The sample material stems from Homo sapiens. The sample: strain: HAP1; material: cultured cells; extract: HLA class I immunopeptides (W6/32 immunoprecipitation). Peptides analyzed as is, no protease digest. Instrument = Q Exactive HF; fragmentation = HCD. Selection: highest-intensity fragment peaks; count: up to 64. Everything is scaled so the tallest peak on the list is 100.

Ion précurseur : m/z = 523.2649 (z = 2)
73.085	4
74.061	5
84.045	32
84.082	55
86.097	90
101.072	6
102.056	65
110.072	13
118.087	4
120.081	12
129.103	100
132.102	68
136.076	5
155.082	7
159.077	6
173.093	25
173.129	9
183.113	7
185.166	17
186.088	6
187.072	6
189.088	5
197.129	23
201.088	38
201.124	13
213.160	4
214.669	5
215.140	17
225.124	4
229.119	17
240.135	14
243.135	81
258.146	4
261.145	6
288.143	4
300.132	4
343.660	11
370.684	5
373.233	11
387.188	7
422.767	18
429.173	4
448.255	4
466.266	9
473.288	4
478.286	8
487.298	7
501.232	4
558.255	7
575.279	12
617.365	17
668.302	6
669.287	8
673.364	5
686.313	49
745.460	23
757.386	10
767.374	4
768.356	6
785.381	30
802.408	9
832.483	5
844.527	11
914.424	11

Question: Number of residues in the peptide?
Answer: 10 amino acid residues.

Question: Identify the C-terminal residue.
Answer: L/I (leucine or isoleucine).

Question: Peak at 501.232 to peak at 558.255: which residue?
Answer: The peaks are 57.023 apart, matching glycine (G) with residue mass 57.021.

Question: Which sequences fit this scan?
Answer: KEEGGGQVEL (99%)

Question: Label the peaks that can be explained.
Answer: y1 132.102, y2 261.145, b2 258.146, b3 387.188, b5 501.232, b6 558.255, b7 686.313, b7 2+ 343.660, b8 785.381, b9 914.424, y2-H2O 243.135, b2-H2O 240.135, b7-H2O 668.302, b7-NH3 669.287, b8-H2O 767.374, b8-NH3 768.356, a8 757.386, internal-GGGQ 300.132, Imm-E-H2O 84.045, Imm-K-NH3 84.082, Imm-L/I 86.097, Imm-Q 101.072, Imm-E 102.056

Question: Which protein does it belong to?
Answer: E3 ubiquitin-protein ligase UBR5 (UBR5, O95071), residues 2608 to 2617.

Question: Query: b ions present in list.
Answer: b2, b3, b5, b6, b7, b8 and b9.